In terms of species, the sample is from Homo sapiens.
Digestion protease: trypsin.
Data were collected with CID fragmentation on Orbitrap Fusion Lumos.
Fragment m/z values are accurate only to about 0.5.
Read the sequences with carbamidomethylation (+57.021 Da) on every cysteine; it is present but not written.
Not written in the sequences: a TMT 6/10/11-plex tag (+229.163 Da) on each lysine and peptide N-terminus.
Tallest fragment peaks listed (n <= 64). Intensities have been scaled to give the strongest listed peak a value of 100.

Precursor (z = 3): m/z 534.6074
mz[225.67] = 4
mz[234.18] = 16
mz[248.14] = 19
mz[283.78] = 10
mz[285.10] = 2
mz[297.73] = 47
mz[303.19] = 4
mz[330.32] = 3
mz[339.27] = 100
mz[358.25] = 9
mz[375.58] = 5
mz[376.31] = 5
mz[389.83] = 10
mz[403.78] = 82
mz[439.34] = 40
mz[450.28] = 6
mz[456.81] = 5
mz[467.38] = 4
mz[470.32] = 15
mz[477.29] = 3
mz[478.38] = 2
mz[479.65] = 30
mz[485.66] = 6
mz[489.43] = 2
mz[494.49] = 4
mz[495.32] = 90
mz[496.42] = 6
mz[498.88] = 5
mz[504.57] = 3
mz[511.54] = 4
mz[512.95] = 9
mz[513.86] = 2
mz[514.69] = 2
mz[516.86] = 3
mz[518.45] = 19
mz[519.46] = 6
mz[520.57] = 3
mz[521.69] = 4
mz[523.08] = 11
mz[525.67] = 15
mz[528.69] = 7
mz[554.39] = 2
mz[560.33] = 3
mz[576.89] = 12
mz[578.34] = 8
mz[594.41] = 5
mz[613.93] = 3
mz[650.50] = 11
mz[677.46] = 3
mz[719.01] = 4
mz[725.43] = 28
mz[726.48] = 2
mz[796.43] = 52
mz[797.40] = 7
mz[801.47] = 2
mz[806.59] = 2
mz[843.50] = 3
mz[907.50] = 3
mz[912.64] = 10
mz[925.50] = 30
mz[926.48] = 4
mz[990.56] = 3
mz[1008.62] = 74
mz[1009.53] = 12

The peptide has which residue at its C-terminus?
Phenylalanine [F].

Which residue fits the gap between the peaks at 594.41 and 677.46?
The gap comes to 83.05. The residue that fits is threonine (T) with dehydration, residue mass 83.04.

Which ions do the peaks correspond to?
* 339.27 = b4^2+
* 495.32 = b2
* 403.78 = b5^2+
* 1008.62 = y8
* 796.43 = y6
* 297.73 = b3^2+
* 439.34 = b6^2+
* 479.65 = b10^3+
* 925.50 = y7
* 725.43 = y5
* 248.14 = b2^2+
* 576.89 = b8^2+
* 1009.53 = y8 iso1
* 650.50 = b9^2+
* 358.25 = b1
* 512.95 = b7^2+
* 578.34 = y4
* 797.40 = y6 iso1
* 450.28 = y3
* 496.42 = b2 iso1
* 594.41 = b3
* 467.38 = a2
* 719.01 = b10^2+
* 926.48 = y7 iso1
* 225.67 = y3^2+
* 303.19 = y2
* 677.46 = b4
* 907.50 = y7-H2O
* 330.32 = a1
* 560.33 = y4-H2O
* 554.39 = y9^2+
* 726.48 = y5 iso1
* 806.59 = b5

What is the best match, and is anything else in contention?
QHVT(-h2o)EAFQFHF
Confidence: 0.90

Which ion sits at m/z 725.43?
The identity of the m/z 725.43 peak is y5: the last 5 residues (FQFHF), charge 1+.